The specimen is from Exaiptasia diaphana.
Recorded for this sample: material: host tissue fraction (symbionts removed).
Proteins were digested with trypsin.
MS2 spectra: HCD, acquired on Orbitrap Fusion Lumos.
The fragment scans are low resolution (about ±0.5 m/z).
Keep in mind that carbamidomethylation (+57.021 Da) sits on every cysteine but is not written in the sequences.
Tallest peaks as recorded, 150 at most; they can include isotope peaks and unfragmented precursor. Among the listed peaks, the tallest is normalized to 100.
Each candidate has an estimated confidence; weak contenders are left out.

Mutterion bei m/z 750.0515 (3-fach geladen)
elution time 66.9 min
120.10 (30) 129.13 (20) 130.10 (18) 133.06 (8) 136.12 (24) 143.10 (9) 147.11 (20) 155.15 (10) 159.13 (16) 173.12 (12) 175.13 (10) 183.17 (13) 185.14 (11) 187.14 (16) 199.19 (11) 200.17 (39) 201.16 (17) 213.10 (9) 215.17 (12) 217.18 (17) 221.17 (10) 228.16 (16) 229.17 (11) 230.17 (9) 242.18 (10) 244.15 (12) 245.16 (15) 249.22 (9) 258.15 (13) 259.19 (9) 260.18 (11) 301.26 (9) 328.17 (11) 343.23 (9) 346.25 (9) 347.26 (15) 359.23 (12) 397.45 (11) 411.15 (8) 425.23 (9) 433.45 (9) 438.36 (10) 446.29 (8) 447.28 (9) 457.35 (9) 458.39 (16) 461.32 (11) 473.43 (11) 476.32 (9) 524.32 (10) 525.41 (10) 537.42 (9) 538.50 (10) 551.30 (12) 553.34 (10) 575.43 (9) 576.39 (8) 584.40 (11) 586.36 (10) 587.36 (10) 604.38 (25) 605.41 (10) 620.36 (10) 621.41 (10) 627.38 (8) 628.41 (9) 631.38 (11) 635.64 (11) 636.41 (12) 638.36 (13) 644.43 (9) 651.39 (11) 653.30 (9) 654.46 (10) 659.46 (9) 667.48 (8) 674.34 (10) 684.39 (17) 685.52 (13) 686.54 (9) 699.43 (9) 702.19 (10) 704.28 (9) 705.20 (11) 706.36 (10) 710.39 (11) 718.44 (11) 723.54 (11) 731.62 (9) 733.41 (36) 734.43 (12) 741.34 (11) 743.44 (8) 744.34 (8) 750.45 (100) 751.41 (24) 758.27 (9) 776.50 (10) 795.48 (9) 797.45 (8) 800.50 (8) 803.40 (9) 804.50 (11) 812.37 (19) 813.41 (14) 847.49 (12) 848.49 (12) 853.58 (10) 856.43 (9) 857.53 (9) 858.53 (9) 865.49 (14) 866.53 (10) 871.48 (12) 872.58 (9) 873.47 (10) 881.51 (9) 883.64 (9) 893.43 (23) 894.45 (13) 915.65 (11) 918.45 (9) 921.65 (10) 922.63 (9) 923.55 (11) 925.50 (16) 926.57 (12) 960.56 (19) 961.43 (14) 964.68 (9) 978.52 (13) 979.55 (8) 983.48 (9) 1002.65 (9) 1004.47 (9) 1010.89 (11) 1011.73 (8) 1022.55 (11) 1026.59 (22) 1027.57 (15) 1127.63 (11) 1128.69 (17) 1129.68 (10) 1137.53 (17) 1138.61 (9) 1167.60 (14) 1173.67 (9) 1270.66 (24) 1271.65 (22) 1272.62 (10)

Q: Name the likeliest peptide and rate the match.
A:
- NLNDALHSIPFTLQCYTIK (secure, 99%)

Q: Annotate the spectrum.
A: 200.17: a2 | 120.10: immonium F | 1270.66: y10 | 136.12: immonium Y | 1271.65: y10 isotope | 1026.59: y8 | 129.13: y1-H2O | 147.11: y1 | 812.37: y6 | 684.39: y5 | 925.50: y7 | 228.16: b2 | 1027.57: y8 isotope | 865.49: b8 | 978.52: b9 | 926.57: y7 isotope | 260.18: y2 | 804.50: y13++ | 524.32: y4 | 587.36: y9++ | 242.18: y2-H2O | 866.53: b8 isotope | 538.50: b10++ | 1173.67: y9 | 433.45: b8++ | 979.55: b9 isotope

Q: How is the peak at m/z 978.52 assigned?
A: Ion: b9. m/z: 978.52. Corresponds to the first 9 residues (NLNDALHSI), charge 1+.